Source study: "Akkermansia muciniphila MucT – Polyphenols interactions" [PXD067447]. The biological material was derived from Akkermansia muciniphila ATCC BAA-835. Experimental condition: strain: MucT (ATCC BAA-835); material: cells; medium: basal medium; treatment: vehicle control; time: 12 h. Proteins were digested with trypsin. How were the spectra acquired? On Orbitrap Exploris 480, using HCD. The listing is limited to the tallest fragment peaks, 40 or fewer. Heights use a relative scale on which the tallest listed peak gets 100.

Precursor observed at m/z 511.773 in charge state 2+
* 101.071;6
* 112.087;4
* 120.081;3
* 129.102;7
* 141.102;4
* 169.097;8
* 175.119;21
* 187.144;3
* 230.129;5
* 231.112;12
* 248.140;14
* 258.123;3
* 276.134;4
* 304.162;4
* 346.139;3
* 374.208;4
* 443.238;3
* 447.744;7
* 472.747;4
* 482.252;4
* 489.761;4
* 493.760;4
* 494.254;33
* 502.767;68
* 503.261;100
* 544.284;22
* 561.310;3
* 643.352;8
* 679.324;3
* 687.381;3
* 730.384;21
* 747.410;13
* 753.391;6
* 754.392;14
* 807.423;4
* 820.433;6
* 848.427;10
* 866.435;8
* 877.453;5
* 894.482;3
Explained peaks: 101.071 a1, 112.087 R-NH3 immonium, 120.081 F immonium, 175.119 y1, 248.140 a2, 258.123 b2-H2O, 276.134 b2, 304.162 y2, 346.139 b3-NH3, 374.208 y6++, 443.238 y3-NH3, 447.744 y7++, 502.767 prec-H2O++, 503.261 prec-NH3++, 544.284 y4-NH3, 561.310 y4, 643.352 y5-NH3, 730.384 y6-NH3, 747.410 y6, 820.433 a7, 848.427 b7, 877.453 y7-NH3, 894.482 y7
Likeliest peptide: QFSVTRER
Probability: 0.99
Modified residues: none | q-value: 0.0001 | Organism: Akkermansia muciniphila | Order not fixed by the main ion series: S3-V4, T5-R6